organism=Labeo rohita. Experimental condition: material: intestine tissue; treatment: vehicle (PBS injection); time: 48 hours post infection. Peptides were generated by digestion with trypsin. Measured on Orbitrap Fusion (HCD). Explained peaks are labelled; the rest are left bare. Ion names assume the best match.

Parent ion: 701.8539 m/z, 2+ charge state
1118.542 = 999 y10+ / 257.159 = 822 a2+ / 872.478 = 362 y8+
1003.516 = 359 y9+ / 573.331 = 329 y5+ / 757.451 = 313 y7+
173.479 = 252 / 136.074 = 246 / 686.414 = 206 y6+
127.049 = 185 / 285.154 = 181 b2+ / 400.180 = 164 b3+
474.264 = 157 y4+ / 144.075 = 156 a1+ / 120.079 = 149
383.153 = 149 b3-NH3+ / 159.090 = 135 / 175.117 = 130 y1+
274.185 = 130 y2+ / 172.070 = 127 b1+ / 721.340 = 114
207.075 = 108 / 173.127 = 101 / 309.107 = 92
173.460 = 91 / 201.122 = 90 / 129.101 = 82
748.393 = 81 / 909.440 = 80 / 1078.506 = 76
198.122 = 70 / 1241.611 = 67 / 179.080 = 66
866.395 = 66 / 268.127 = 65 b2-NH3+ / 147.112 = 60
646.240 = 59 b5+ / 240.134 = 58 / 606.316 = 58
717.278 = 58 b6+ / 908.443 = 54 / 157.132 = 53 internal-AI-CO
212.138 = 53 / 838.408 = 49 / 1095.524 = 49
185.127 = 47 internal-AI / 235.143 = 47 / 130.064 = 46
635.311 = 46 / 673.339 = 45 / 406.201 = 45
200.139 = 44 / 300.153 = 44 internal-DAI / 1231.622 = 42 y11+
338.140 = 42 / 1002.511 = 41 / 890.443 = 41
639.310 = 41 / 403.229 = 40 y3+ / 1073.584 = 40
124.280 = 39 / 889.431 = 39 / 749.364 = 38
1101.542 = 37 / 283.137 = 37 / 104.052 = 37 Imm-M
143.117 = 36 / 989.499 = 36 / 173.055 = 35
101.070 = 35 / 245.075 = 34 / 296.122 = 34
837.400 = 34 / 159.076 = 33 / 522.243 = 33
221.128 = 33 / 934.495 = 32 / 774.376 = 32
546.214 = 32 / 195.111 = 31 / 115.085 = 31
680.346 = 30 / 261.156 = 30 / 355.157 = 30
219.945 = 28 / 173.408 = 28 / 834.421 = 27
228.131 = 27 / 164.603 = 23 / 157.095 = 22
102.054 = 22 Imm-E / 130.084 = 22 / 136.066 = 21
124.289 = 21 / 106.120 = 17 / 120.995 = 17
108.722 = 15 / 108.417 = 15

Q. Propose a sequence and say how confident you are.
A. [Carbamidomethyl]-NLDMDAIVAEVR - 85%

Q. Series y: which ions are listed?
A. y1, y2, y3, y4, y5, y6, y7, y8, y9, y10 and y11.

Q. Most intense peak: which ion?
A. The annotation at m/z 1118.542 is y10+, which stands for the last 10 residues (DMDAIVAEVR), charge 1+.

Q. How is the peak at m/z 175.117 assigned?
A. The identity of the m/z 175.117 peak is y1+: the last residue (R), charge 1+.